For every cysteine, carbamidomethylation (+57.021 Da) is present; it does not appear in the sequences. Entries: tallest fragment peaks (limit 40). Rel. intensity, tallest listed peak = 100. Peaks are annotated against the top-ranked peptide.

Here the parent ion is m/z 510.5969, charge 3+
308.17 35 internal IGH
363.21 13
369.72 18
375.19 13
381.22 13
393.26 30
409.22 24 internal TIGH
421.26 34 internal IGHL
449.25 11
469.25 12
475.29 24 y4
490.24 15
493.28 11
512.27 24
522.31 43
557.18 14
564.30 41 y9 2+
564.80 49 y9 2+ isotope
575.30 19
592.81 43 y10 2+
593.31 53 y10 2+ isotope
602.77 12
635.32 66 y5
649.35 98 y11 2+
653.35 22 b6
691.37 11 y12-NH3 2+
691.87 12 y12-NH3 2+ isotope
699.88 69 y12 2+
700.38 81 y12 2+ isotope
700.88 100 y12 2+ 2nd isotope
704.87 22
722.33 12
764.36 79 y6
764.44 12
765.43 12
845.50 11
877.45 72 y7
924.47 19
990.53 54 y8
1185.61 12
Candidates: {"MTIGHLIECLQSK": 0.99}
Modifications: only the fixed ones
Calculated monoisotopic mass: 1528.7742 Da
Error: -3.5 ppm
Explained intensity: 74%

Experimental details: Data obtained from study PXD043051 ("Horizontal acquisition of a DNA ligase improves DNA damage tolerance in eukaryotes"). The sample was taken from Adineta vaga. Sample details: material: whole animal soluble protein extract. The protein sample was treated with trypsin for digestion. For these measurements the instrument was timsTOF Pro.